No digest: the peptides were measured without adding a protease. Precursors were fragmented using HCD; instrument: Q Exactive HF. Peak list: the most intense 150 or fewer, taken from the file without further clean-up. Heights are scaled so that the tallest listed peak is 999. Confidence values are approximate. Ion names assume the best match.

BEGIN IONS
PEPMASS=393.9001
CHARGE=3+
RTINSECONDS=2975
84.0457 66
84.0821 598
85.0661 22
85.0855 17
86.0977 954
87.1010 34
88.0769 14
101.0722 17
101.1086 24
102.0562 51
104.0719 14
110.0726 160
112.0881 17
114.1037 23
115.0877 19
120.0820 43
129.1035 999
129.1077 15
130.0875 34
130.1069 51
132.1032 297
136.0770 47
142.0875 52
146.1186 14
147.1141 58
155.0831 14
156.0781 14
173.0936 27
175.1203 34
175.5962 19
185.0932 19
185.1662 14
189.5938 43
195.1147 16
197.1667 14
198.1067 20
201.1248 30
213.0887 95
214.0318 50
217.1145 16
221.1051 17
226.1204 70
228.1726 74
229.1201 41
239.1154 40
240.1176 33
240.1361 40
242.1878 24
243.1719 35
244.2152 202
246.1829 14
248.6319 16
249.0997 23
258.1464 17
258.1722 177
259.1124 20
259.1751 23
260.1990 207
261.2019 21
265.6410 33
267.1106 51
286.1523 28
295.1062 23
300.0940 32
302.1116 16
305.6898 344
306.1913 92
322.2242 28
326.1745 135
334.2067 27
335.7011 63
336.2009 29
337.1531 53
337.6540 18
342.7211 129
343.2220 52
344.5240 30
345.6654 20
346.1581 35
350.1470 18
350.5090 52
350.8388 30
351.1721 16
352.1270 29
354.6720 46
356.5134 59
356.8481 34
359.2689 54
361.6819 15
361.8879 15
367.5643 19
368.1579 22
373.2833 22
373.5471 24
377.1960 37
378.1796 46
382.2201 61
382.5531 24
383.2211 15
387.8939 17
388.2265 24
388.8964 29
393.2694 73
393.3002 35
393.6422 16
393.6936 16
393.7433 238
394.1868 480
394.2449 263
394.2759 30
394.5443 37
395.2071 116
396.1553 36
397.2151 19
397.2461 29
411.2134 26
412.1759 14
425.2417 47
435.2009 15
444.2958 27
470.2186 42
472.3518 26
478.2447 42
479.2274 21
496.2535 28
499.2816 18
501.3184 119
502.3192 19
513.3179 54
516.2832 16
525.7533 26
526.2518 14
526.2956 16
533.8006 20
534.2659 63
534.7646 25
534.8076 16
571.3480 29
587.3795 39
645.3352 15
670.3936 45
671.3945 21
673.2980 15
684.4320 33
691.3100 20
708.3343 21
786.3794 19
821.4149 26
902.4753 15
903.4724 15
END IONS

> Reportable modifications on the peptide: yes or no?
No, there is none to report.

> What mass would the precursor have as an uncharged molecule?
1178.678 Da, from (m/z − 1.00728) × 3.

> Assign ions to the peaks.
y1	132.10
y2	260.20
y3	359.27
y4	472.35
y5	587.38
y6	684.43
y6 2+	342.72
y9 2+	526.30
b2	258.15
b3 2+	198.11
b4	496.25
b4 2+	248.63
b6	708.33
b6 2+	354.67
b7	821.41
b7 2+	411.21
y2-H2O	242.19
y2-NH3	243.17
y6-NH3 2+	334.21
b2-H2O	240.14
b3-H2O	377.20
b3-NH3	378.18
b3-NH3 2+	189.59
b4-H2O	478.24
b4-NH3	479.23
b6-NH3	691.31
b6-H2O 2+	345.67
b6-NH3 2+	346.16
b8-H2O	902.48
b9-NH3 2+	516.28
a1	101.11
prec-H2O 3+	387.89
prec-NH3 3+	388.23
internal PDI	326.17
internal EHT-H2O	350.15
internal EHT	368.16
internal PDIV	425.24
immonium E-H2O	84.05
immonium K-NH3	84.08
immonium L/I	86.10
immonium E	102.06
immonium H	110.07
immonium K-NH3 M+1	85.09
immonium L/I M+1	87.10
y2 M+1	261.20
y6 2+ M+1	343.22
b8-H2O M+1	903.47

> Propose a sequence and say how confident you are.
KEHTPDIVKL - 99%

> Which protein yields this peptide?
Rabenosyn-5 (RBSN, Q9H1K0), residues 269 to 278.